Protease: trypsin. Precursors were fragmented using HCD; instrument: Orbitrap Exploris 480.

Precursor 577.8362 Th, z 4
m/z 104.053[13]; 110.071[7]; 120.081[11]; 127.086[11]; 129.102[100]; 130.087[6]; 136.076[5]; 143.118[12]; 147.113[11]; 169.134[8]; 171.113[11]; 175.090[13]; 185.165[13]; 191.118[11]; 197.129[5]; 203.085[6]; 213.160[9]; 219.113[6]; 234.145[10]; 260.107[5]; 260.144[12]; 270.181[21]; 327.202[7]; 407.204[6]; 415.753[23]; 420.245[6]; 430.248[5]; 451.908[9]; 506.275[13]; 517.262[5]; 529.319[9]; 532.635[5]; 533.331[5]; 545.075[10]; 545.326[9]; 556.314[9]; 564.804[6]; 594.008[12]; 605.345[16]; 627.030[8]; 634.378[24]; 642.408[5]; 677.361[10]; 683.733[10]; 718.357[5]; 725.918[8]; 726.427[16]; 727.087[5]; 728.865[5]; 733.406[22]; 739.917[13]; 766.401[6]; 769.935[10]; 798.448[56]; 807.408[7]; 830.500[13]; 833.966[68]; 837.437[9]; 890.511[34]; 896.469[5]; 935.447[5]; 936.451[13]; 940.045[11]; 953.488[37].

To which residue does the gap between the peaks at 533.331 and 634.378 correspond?
The two peaks differ by 101.047; this matches threonine (T), residue mass 101.048.

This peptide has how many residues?
The peptide has 23 residues.

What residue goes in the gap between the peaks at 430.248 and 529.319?
The step is 99.071; valine (V) has residue mass 99.068 and matches it.

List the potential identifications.
MKGIVLAGGSGTRLHPVTLSVSK [confident, 99%]

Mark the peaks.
{"Imm-M": 104.053, "Imm-H": 110.071, "y1-H2O": 129.102, "y1-NH3": 130.087, "int. GI-CO": 143.118, "y1": 147.113, "int. PV-CO": 169.134, "int. GI": 171.113, "int. IV-CO": 185.165, "int. PV": 197.129, "int. IV": 213.160, "y2": 234.145, "b2": 260.144, "int. GIV": 270.181, "y8(2+)": 415.753, "y4": 420.245, "b4": 430.248, "b5": 529.319, "y16(3+)": 532.635, "y5": 533.331, "y22(4+)": 545.075, "y22(4+)+i": 545.326, "y17(3+)": 556.314, "y18(3+)": 594.008, "y19(3+)": 627.030, "y6": 634.378, "b6": 642.408, "y21(3+)": 683.733, "y22(3+)": 726.427, "b15(2+)": 739.917, "y15(2+)": 769.935, "y16(2+)": 798.448, "y8": 830.500, "y17(2+)": 833.966, "y18(2+)": 890.511, "y19(2+)": 940.045}
Further peaks fit a co-eluting peptide: AMGYQVVMTR, 2+, precursor 578.29. Ions: b2 203.085, b3 260.107, y4 506.275, y5 605.345, y6 733.406, y7 896.469, y8 953.488